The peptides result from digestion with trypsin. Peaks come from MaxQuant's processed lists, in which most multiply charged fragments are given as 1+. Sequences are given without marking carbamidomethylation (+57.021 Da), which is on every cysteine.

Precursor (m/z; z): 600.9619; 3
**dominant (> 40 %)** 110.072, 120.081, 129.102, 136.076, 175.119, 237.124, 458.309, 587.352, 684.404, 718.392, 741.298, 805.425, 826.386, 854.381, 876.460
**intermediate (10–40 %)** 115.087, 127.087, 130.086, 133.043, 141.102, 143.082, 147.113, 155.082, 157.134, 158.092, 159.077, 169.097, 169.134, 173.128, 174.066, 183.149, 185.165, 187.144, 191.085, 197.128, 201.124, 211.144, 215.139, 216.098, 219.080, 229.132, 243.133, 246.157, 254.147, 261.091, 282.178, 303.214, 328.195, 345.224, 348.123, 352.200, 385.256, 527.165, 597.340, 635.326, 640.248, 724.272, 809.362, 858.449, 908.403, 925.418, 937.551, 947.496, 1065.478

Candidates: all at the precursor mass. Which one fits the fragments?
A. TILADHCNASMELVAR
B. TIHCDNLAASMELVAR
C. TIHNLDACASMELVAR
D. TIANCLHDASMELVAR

B, i.e. TIHCDNLAASMELVAR. Series b and y, matched ions: 10 for A, 14 for B, 11 for C and 10 for D.

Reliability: 99%
Fragment assignments:
- imm(H), 110.072
- int AA-CO, 115.087
- imm(C(cam)), 133.043
- int AA, 143.082
- y1-NH3, 158.092
- int AS, 159.077
- y1, 175.119
- a2, 187.144
- int SM-CO, 191.085
- b2-H2O, 197.128
- b2, 215.139
- int SM, 219.080
- y2-NH3, 229.132
- int EL, 243.133
- y2, 246.157
- int ME, 261.091
- y3-NH3, 328.195
- y3, 345.224
- int SME, 348.123
- b3, 352.200
- y4, 458.309
- int HCDN, 527.165
- y5, 587.352
- y6, 718.392
- b6-NH3, 724.272
- b6, 741.298
- y7, 805.425
- a7, 826.386
- b7, 854.381
- y8-H2O, 858.449
- y8, 876.460
- b8, 925.418
- y9, 947.496
- b10-H2O, 1065.478